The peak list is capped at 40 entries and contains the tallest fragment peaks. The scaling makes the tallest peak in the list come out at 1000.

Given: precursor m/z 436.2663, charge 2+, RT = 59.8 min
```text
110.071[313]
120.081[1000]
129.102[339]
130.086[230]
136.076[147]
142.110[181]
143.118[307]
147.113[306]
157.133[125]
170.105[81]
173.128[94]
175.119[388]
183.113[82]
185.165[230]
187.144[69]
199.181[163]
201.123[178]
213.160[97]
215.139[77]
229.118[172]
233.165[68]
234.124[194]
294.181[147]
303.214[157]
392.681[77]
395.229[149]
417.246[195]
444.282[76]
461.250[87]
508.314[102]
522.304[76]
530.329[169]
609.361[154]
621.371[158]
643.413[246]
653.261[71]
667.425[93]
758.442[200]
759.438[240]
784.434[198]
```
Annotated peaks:
ion	m/z
y1	175.119
a2	201.123
b2	229.118
y3	417.246
y4	530.329
y5	643.413
y6	758.442
Candidates, best first: {"LDIILER": "90%"}
PTMs: none
Elemental formula: C39H70N10O12
Calculated monoisotopic mass: 870.5175 Da
Precursor mass error: +0.7 ppm
Observed mass: 870.518 Da
Order not shown by the fragments: L5-E6

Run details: Digestion was done with trypsin. Acquired on Orbitrap Exploris 480 with HCD.